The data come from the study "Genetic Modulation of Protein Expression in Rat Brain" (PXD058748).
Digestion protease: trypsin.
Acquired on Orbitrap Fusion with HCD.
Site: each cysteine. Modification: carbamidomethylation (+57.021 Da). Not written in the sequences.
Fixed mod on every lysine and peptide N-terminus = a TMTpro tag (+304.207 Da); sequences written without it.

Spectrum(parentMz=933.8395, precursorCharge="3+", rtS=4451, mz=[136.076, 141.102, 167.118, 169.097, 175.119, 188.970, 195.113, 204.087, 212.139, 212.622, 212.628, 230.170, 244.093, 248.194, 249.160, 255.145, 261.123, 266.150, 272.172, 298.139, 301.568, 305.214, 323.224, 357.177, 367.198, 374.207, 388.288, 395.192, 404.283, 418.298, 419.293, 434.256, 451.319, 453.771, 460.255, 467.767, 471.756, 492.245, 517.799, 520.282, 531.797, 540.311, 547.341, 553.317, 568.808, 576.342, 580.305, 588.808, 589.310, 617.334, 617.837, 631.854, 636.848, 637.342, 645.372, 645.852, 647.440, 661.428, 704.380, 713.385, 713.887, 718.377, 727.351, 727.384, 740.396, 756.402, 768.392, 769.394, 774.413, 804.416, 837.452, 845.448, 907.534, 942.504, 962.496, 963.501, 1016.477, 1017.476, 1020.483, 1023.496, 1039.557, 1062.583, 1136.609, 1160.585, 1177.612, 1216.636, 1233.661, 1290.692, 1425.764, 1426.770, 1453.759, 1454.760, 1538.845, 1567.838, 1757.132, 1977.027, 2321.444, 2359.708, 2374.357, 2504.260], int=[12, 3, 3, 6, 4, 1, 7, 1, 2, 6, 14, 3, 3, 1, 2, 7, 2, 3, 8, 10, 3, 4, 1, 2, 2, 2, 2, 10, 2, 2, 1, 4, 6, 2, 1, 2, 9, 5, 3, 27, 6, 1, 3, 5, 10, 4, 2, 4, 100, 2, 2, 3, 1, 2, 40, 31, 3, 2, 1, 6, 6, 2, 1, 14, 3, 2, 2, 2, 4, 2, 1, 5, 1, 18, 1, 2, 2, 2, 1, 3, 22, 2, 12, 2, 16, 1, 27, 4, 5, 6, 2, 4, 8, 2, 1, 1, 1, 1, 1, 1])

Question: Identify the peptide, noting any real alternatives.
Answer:
  RDSSALQDLYIPPPPAEPYIPR (confidence 99%)

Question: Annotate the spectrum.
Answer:
- 589.31: b8(2+)
- 645.37: y5
- 645.85: b9(2+)
- 520.28: y9(2+)
- 1233.66: y11
- 1039.56: y9
- 942.50: y8
- 1177.61: b8
- 727.38: b10(2+)
- 1136.61: y10
- 136.08: imm. Y
- 395.19: int(PPAE)
- 568.81: y10(2+)
- 298.14: int(PAE)
- 471.76: y8(2+)
- 272.17: y2
- 255.15: y2-NH3
- 195.11: int(PP)
- 531.80: b7(2+)
- 169.10: int(PA)
- 1426.77: a10 isotope
- 845.45: y7
- 1425.76: a10
- 492.25: int(PPPAE)
- 305.21: intact tag
- 175.12: y1
- 1290.69: b9
- 774.41: y6
- 1454.76: b10 isotope
- 576.34: b2
- 141.10: int(PA-CO)
- 244.09: int(QD)
- 167.12: int(PP-CO)
- 266.15: y4-NH3(2+)
- 357.18: int(LQD)
- 261.12: int(PY)
- 467.77: b6(2+)
- 580.31: b8-H2O(2+)
- 718.38: b10-H2O(2+)
- 1453.76: b10
- 1160.59: b8-NH3
- 637.34: b9-NH3(2+)
- 617.84: y11(2+) isotope
- 804.42: b5-NH3
- 756.40: y6-H2O
- 1062.58: b7
- 617.33: y11(2+)
- 374.21: int(YIP)
- 367.20: b4-NH3(2+)
- 636.85: b9-H2O(2+)
- 460.26: int(PPPPA)
- 1216.64: y11-NH3